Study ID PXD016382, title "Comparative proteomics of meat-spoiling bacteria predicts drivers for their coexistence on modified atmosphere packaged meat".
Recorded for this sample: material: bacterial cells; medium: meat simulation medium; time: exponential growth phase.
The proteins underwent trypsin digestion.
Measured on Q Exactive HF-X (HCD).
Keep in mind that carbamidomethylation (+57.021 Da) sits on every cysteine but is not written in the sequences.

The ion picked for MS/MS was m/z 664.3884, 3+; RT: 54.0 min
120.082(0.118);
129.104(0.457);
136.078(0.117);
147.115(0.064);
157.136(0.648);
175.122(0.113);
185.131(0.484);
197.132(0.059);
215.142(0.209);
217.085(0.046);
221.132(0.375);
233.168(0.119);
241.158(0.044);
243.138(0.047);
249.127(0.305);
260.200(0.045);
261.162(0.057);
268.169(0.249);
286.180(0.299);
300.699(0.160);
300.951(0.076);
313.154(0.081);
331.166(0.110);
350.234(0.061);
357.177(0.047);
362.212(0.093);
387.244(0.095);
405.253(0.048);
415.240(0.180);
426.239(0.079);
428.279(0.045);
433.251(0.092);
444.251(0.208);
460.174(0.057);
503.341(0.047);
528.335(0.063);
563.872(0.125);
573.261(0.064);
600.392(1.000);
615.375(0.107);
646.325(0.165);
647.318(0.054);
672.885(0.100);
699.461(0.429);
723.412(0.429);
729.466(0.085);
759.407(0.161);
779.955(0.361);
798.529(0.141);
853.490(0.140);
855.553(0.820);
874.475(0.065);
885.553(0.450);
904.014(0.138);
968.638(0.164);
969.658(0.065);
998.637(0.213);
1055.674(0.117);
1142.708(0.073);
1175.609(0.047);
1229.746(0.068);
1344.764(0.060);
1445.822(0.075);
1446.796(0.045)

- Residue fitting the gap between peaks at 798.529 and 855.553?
  Subtraction gives 57.024, which matches the residue mass of glycine (G) (57.021).

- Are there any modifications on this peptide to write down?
  No modification to report.

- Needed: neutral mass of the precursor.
  1990.143 Da, the result of (m/z minus 1.00728) times 3.

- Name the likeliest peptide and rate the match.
  1. ALTFITDSSSIGVVPSIKR, probability 0.99

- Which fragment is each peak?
  y1+ (175.12), y4+ (503.34), y5+ (600.39), y5++ (300.70), y6+ (699.46), y6++ (350.23), y7+ (798.53), y8+ (855.55), y8++ (428.28), y9+ (968.64), y10+ (1055.67), y10++ (528.34), y11+ (1142.71), y12+ (1229.75), y12++ (615.38), y13+ (1344.76), y13++ (672.89), y14+ (1445.82), y14++ (723.41), y15++ (779.96), y16++ (853.49), y17++ (904.01), b2+ (185.13), b3+ (286.18), b4+ (433.25), b3-H2O+ (268.17), b4-H2O+ (415.24), b12-H2O+ (1175.61), a2+ (157.14), a4+ (405.25), VP internal (197.13), LT internal (215.14), TD internal (217.09), TF-CO internal (221.13), FI-CO internal (233.17), TF internal (249.13), FI internal (261.16), LTF internal (362.21), imm F (120.08)

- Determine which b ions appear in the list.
  b2, b3 and b4.

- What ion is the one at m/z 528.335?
  The ion at m/z 528.335 is y10++, corresponding to the last 10 residues (SIGVVPSIKR), charge 2+.

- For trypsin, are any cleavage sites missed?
  The count is 1, after K18.